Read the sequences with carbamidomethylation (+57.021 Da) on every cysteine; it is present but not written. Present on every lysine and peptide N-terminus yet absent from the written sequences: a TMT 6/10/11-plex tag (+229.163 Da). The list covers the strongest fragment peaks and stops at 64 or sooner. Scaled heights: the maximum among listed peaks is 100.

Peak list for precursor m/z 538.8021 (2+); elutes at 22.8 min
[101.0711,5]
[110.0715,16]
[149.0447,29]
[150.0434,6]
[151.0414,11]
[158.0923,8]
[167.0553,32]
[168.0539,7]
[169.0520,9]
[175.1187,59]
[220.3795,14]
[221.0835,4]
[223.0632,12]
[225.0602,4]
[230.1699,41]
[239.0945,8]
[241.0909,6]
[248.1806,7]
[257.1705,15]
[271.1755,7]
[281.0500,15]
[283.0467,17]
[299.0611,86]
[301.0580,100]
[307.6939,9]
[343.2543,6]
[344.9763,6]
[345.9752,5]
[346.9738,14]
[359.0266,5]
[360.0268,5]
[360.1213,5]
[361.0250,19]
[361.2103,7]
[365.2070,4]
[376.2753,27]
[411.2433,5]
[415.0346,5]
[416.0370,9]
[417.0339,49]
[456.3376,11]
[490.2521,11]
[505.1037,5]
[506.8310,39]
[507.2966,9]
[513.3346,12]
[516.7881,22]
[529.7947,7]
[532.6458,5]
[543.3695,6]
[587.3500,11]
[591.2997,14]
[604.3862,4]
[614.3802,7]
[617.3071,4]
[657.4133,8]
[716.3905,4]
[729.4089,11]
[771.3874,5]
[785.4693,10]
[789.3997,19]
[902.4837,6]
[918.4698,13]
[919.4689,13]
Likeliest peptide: METPTIR
Posterior probability: 0.98
Monoisotopic mass: 1075.5899 Da; Intensity explained: 21%; Backbone bonds with an ion: 5 of 6; Observed mass: 1075.590 Da; Order not shown by the fragments: P4-T5
Fragment ions: 175.1187 y1, 587.3500 y5, 716.3905 y6, 361.2103 b1, 490.2521 b2, 591.2997 b3, 789.3997 b5, 902.4837 b6, 158.0923 y1-17, 271.1755 y2-17, 771.3874 b5-18, 529.7947 precursor-18^2+, 230.1699 cleaved tag

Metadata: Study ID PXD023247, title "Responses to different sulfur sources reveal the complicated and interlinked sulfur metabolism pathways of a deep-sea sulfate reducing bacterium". Species of origin: Oceanidesulfovibrio marinus. The sample: run type: fraction series; strain: CS1; material: cells. The sample was digested using trypsin. Instrument and fragmentation method: Q Exactive Plus, HCD.